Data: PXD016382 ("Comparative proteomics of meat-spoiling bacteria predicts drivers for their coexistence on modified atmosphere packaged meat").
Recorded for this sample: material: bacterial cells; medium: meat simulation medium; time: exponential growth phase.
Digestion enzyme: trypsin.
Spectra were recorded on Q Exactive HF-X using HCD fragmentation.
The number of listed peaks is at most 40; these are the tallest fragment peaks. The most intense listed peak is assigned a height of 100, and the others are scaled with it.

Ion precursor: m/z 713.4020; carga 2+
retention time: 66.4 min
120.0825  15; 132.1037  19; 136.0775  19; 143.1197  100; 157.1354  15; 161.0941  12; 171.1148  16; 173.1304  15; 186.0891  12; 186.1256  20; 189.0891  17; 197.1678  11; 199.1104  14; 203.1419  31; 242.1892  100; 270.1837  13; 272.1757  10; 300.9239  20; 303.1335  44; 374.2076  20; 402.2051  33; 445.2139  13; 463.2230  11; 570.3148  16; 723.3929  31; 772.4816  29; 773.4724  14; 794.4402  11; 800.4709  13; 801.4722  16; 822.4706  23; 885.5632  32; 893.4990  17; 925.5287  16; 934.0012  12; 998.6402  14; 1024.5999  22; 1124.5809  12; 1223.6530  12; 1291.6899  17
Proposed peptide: TSNVVEILHMVAL
Estimated confidence: confident, 99%
Modified residues: none; Chemical formula: C63H108N16O19S; Precursor mass error: +13.8 ppm; Matched intensity: 29%; From protein: Diacylglycerol kinase (RAK27_08360, A0AAW9JST3); Residues: 226-238; Taxon: Carnobacterium maltaromaticum; Neutral mass: 1424.789 Da; Cleavage: one end was not made by the enzyme
Identified fragments:
120.0825  15 = unknown; 132.1037  19 = y1+; 136.0775  19 = unknown; 143.1197  100 = unknown; 157.1354  15 = unknown; 161.0941  12 = a2+; 171.1148  16 = unknown; 173.1304  15 = unknown; 186.0891  12 = unknown; 186.1256  20 = unknown; 189.0891  17 = b2+; 197.1678  11 = unknown; 199.1104  14 = unknown; 203.1419  31 = y2+; 242.1892  100 = unknown; 270.1837  13 = unknown; 272.1757  10 = unknown; 300.9239  20 = unknown; 303.1335  44 = b3+; 374.2076  20 = a4+; 402.2051  33 = b4+; 445.2139  13 = unknown; 463.2230  11 = unknown; 570.3148  16 = y5+; 723.3929  31 = unknown; 772.4816  29 = unknown; 773.4724  14 = unknown; 794.4402  11 = unknown; 800.4709  13 = unknown; 801.4722  16 = unknown; 822.4706  23 = unknown; 885.5632  32 = unknown; 893.4990  17 = unknown; 925.5287  16 = y8+; 934.0012  12 = unknown; 998.6402  14 = unknown; 1024.5999  22 = y9+; 1124.5809  12 = b10+; 1223.6530  12 = b11+; 1291.6899  17 = unknown